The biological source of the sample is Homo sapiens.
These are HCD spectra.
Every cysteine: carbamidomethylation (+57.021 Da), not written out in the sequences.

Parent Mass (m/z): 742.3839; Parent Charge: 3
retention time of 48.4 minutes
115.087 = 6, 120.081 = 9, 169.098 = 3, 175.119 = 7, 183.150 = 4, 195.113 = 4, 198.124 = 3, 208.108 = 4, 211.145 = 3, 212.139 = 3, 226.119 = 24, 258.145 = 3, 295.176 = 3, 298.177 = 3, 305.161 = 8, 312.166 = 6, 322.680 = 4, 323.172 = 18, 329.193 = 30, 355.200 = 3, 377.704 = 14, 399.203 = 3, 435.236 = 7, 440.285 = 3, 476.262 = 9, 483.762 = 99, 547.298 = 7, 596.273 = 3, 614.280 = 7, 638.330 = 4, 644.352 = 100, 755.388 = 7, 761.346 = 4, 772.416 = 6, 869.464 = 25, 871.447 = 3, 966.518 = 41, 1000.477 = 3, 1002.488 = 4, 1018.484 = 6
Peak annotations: 644.352 = y6; 483.762 = y9^2+; 966.518 = y9; 329.193 = y3; 869.464 = y8; 226.119 = int QP; 323.172 = int QPP; 476.262 = y4; 120.081 = immonium F; 547.298 = y5; 435.236 = y8^2+; 175.119 = y1; 755.388 = y7-NH3; 312.166 = y3-NH3; 1018.484 = b11; 772.416 = y7; 195.113 = int PP; 183.150 = int LP-CO; 638.330 = int PPQPAF; 322.680 = y6^2+; 198.124 = int QP-CO; 298.177 = int PLS; 355.200 = b4; 1000.477 = b11-H2O; 211.145 = int LP; 169.098 = int PA; 258.145 = b3
Peptide call: SGLPLSGGSDFLQPPQPAFPGR
How sure: 99%
PTMs: none
Monoisotopic mass: 2224.1277 Da
Share of listed intensity explained: 87%
Organism: Homo sapiens
Residues whose order the peaks leave open: S1-L3, L5-F11, L12-Q13, P20-G21